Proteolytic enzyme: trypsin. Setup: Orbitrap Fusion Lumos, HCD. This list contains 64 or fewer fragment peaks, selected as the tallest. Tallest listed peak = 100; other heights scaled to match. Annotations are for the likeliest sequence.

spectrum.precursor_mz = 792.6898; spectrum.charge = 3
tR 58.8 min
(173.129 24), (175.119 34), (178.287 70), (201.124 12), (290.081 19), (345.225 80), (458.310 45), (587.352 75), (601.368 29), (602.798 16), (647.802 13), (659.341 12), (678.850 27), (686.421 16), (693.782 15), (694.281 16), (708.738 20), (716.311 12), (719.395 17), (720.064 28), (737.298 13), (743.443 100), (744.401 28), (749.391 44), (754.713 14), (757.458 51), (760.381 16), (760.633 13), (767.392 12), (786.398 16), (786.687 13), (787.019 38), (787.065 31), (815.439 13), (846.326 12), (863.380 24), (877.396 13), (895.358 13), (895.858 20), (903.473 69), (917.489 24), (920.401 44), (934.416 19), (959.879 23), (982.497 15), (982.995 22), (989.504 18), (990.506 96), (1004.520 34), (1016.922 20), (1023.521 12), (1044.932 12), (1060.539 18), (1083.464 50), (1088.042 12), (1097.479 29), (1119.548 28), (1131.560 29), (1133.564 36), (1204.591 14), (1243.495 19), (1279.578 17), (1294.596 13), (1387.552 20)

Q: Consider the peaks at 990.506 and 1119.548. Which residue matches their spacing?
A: The two peaks differ by 129.042; this matches glutamate (E), residue mass 129.043.

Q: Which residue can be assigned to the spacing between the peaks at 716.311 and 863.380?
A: The gap comes to 147.069. The residue that fits is phenylalanine (F), residue mass 147.068.

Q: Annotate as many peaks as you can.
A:
175.119: y1+ +R
345.225: y3+ +GI
458.310: y4+ +I
587.352: y5+ +E
686.421: y6+ +V
743.443: y7+ +G
903.473: y8+ +C[Carbamidomethyl]
990.506: y9+ +S
1119.548: y10+ +E
716.311: b6+
863.380: b7+ +F
920.401: b8+ +G
1083.464: b9+ +Y
693.782: b11++ +C[Propionamide]E
737.298: b12++ +S
895.358: b15++ +C[Carbamidomethyl]GV
959.879: b16++ +E
1044.932: b18++ +IG
786.687: precursor-H2O+++
787.019: precursor-NH3+++
694.281: b11++ M+1
895.858: b15++ M+1

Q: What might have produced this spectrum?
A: KVEDEDFGYC[Propionamide]ESC[Carbamidomethyl]GVEIGIR (good, 90%)

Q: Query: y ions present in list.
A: y1, y3, y4, y5, y6, y7, y8, y9 and y10.